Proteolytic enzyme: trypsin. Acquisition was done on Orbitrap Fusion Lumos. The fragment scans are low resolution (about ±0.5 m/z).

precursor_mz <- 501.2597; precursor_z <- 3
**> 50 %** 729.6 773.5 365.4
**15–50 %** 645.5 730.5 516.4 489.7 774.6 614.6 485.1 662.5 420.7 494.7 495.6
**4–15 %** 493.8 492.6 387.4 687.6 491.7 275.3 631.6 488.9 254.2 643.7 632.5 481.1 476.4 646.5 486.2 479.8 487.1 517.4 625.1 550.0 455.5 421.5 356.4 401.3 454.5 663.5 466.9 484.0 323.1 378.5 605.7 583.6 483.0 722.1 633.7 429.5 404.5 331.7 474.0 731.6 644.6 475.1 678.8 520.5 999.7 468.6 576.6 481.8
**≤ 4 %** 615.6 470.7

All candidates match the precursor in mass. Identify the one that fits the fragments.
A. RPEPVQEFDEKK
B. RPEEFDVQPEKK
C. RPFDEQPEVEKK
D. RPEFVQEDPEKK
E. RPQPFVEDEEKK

RPFDEQPEVEKK, labeled C. The counts of b and y ions that match are 9 for A, 10 for B, 19 for C, 8 for D and 8 for E.

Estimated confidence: 0.99
Peak identities: 275.3: y2; 404.5: y3; 632.5: y5; 729.6: y6; 365.4: y6++; 429.5: y7++; 493.8: y8++; 625.1: y10++; 254.2: b2; 401.3: b3; 516.4: b4; 645.5: b5; 773.5: b6; 387.4: b6++; 999.7: b8; 550.0: b9++; 614.6: b10++; 356.4: y6-H2O++; 517.4: b4 isotope; 633.7: y5 isotope; 646.5: b5 isotope; 730.5: y6 isotope; 774.6: b6 isotope